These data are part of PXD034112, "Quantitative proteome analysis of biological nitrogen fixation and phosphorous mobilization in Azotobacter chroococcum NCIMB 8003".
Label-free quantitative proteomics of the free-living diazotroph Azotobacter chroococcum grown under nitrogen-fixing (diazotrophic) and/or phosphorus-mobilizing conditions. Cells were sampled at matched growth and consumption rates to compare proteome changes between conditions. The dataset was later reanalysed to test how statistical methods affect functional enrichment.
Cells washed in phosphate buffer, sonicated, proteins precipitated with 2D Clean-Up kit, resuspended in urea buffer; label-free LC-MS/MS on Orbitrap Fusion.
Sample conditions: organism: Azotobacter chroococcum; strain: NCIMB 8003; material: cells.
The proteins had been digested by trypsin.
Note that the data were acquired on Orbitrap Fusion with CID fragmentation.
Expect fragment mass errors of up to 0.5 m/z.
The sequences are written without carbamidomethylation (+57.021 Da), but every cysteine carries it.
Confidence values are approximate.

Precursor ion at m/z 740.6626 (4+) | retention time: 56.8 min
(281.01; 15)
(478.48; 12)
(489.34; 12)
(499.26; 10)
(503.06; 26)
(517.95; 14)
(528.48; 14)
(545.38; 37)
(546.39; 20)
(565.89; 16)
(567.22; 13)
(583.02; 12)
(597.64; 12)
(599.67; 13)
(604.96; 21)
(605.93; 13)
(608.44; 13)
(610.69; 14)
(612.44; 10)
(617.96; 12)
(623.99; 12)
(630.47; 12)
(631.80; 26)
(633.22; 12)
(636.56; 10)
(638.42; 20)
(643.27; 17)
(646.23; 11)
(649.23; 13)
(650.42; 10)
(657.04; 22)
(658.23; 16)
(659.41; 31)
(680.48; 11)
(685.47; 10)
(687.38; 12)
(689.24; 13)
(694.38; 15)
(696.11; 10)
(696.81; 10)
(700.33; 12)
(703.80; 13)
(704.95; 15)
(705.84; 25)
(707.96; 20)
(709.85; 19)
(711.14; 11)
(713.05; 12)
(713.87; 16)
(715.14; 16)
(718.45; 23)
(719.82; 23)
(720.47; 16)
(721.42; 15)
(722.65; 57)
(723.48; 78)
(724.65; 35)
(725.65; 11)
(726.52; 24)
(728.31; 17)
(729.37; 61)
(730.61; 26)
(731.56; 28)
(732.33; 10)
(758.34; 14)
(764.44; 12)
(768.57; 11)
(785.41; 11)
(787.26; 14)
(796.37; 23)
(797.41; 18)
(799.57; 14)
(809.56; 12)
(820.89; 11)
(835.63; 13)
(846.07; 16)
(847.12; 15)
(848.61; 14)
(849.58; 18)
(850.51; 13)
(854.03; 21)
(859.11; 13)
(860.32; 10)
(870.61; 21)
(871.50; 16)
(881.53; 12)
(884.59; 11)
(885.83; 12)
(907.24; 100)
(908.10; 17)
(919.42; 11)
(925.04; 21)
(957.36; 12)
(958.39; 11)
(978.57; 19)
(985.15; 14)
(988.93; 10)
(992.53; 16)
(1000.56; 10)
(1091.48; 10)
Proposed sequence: ANAEIEKKLNSAVFPGAQGGPLEHVIAAK
Confidence: near certain, 99%
Mods: none | Calculated monoisotopic mass: 2958.5927 Da | Error: +9.6 ppm | Bonds covered: 9 of 28 | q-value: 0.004 | Measured neutral mass: 2958.621 Da
Peak identities:
y6: 638.42
y11: 1091.48
y15++: 722.65
y17++: 846.07
y18++: 881.53
y19++: 925.04
b5: 499.26
b8: 884.59
b16++: 835.63